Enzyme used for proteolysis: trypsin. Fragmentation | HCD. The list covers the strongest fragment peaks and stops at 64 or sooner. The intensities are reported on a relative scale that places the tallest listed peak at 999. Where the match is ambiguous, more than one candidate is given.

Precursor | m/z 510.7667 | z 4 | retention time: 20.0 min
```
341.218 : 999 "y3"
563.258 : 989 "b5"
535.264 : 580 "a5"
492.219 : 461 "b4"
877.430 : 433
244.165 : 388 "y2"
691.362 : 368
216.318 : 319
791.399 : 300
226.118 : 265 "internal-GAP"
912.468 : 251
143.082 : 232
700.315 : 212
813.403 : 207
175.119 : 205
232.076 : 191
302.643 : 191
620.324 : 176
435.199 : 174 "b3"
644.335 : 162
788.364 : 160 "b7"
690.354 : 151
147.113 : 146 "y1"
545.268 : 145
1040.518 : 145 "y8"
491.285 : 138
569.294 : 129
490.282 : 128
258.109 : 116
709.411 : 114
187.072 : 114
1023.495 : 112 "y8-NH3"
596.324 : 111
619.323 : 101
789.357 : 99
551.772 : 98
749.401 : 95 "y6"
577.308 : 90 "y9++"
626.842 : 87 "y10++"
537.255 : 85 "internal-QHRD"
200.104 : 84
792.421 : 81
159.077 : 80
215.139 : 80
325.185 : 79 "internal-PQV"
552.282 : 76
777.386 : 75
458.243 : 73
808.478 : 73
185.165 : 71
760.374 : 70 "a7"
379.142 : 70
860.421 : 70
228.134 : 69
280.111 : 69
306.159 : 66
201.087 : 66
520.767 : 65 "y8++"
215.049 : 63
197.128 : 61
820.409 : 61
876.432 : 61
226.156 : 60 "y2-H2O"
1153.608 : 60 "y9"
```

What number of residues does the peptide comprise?
17 residues in total.

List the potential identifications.
RYDGAPQVIYQHRDPPK
Probability: 0.98

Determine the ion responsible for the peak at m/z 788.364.
The peak at m/z 788.364 belongs to b7, i.e. the first 7 residues (RYDGAPQ), charge 1+.

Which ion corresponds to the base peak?
mz=341.218; ion=y3; description=the last 3 residues (PPK), charge 1+

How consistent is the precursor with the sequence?
theoretical_mz=510.7657; error=+2.0 ppm.

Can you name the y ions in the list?
y1, y2, y3, y6, y8, y9 and y10.